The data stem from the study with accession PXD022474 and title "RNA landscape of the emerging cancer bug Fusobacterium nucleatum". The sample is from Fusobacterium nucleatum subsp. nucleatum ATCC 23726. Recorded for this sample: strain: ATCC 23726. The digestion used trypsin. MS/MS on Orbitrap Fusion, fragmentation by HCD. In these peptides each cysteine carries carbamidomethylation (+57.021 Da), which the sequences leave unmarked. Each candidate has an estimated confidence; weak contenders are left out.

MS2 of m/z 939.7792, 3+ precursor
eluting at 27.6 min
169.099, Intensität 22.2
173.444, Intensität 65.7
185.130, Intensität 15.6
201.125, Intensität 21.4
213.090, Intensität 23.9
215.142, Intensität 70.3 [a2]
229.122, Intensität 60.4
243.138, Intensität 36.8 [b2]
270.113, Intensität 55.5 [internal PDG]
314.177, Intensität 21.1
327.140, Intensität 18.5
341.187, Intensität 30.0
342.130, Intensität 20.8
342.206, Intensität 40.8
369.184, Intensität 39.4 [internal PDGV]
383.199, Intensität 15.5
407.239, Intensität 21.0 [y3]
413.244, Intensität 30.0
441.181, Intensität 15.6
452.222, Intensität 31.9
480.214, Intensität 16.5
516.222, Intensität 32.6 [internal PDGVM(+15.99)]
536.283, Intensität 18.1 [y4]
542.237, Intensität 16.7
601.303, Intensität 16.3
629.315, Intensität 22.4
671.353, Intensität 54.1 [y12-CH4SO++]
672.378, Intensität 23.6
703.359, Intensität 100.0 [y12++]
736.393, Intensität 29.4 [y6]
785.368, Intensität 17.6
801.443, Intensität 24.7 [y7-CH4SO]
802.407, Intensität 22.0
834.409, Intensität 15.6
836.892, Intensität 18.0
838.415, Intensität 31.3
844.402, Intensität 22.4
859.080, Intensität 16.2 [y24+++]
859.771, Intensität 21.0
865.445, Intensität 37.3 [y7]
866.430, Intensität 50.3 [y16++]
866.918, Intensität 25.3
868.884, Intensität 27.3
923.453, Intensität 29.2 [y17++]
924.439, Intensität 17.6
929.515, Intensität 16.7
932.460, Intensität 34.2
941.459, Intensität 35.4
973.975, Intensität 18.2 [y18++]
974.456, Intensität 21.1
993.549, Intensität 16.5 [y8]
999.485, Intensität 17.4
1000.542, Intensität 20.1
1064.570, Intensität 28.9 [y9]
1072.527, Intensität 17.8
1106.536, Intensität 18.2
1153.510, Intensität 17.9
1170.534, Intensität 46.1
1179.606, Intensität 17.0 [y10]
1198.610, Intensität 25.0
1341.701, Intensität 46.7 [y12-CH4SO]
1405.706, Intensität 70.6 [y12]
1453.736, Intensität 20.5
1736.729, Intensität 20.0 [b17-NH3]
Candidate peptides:
#1 LEPDGVM(+15.99)LTNGPGDPEDAKESIEM(+15.99)IK - 90%
Modifications: oxidation on M7 and oxidation on M24 | Elemental formula: C118H193N29O46S2 | Intensity explained: 45% | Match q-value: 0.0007 | Species: Fusobacterium nucleatum | Order not shown by the fragments: L1-E2, P3-L8, G11-D14, P15-E16, S21-I22, M24-K26